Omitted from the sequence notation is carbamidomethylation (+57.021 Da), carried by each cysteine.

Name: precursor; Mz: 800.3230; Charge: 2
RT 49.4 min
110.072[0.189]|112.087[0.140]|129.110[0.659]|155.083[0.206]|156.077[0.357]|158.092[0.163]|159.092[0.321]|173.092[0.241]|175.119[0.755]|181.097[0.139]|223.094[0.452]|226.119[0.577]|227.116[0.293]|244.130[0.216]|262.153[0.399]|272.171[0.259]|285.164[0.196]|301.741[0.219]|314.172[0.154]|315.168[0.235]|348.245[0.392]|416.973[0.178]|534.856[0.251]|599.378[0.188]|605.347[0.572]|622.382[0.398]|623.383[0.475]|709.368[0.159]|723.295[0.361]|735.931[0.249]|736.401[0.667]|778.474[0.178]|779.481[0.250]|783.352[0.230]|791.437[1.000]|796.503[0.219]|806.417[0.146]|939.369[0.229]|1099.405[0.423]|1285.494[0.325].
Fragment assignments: 175.119 (y1+ +R), 262.153 (y2+ +S), 723.295 (y7+), 939.369 (y9+ +TD), 1099.405 (y10+ +C), 1285.494 (y11+ +W), 173.092 (b2+ +AT), 244.130 (b3+ +A), 315.168 (b4+ +A), 158.092 (y1-NH3+), 155.083 (b2-H2O+), 226.119 (b3-H2O+), 112.087 (imm. R-NH3), 159.092 (imm. W)
Peptide call: ATAAWCTDSGSDDSR
Confidence: 99%
PTMs: only the fixed ones | Chemical formula: C62H94N20O28S | Monoisotopic mass: 1598.6267 Da | Precursor error: +3.0 ppm | Share of listed intensity explained: 35% | Bonds covered: 8 of 14 | Source protein: WD repeat and FYVE domain-containing protein 3 (WDFY3, Q8IZQ1) | Location: 3318-3332

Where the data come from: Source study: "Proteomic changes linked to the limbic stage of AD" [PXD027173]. Sample source (organism): Homo sapiens. Recorded for this sample: material: brain tissue, entorhinal cortex; clinical group: Alzheimer's disease (Braak stage III-IV); extract: NAS-d3 chemical acetylation, unenriched peptides (global proteome and acetylome). Digest: trypsin. Spectra from Q Exactive HF, fragmentation method HCD.